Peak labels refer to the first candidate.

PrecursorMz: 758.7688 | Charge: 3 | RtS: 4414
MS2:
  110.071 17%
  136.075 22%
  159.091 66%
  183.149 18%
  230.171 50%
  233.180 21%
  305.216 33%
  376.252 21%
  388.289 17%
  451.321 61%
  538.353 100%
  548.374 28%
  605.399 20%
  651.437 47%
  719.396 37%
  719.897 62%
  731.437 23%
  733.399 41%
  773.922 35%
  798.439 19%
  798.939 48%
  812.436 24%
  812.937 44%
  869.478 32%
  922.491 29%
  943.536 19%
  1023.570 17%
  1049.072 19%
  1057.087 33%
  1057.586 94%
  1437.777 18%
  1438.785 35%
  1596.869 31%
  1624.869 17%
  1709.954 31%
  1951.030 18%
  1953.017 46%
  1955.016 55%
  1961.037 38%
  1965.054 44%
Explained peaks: 136.075 is immonium Y, 159.091 is immonium W, 305.216 is intact tag, 376.252 is b1, 451.321 is y1, 538.353 is y2, 651.437 is y3, 719.396 is b10(2+), 719.897 is b10(2+)+i, 733.399 is b4-NH3, 812.436 is b11(2+), 812.937 is b11(2+)+i, 943.536 is b6-NH3, 1437.777 is b10
First choice: [+304.2071]-AMSRPILYSNWLSK[+304.2071] 0.90
Precursor error: -0.2 ppm; Matched intensity: 42%; Bond coverage: 5 of 13; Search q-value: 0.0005; Protein match: Cytoplasmic dynein 1 heavy chain 1 (DYNC1H1, Q14204); Location: 2866-2879; Observed mass: 2273.285 Da

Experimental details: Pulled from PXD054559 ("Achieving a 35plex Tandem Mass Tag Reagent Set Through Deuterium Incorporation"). The sample analysed here came from Homo sapiens. Recorded for this sample: material: cells. Cleavage enzyme: trypsin. MS2 fragmentation method: HCD.